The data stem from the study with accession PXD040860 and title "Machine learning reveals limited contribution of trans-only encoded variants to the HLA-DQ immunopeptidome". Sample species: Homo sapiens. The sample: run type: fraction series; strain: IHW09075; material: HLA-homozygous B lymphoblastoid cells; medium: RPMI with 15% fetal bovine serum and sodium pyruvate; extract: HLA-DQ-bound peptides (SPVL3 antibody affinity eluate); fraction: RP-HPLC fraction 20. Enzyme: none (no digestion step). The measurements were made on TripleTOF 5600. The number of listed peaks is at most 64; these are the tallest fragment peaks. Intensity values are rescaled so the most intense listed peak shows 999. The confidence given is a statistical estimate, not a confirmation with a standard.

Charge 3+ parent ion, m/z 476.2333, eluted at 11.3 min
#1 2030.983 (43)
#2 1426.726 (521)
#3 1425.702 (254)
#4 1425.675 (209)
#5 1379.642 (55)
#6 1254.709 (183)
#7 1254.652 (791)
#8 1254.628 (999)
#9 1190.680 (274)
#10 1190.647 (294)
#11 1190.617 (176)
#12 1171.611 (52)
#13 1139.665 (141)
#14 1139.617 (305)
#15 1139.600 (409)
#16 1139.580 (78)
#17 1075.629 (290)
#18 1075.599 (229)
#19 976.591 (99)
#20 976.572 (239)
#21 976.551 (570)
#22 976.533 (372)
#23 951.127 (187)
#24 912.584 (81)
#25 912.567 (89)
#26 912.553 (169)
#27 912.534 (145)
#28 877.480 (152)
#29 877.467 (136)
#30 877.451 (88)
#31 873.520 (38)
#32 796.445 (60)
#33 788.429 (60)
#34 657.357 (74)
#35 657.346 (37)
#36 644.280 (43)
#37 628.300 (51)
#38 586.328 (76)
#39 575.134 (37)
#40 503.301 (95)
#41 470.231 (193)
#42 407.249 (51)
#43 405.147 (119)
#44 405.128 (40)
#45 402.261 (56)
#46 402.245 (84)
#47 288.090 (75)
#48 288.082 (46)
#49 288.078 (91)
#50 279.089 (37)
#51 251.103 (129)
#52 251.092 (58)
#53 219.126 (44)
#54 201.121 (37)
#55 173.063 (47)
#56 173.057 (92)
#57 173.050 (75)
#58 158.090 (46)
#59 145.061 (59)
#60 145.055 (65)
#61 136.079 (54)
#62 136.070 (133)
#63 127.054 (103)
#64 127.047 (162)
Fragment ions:
402.245	y3+
503.301	y4+
877.467	y7+
976.533	y8+
1139.600	y9+
1254.628	y10+
173.057	b2+
288.082	b3+
158.090	y1-NH3+
586.328	y5-CH4SO+
912.534	y8-CH4SO+
1075.599	y9-CH4SO+
1190.617	y10-CH4SO+
145.061	a2+
470.231	precursor-H2O+++
Interpretation: GDDYVRAM[+15.9949]TNLR
Match confidence: confident
Alternative assignments: none
Monoisotopic mass: 1425.6671 Da
Mass error: +7.7 ppm
Matched intensity: 31%
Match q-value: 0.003
Residues the ladder does not order: G1-D2, R6-M8, N10-R12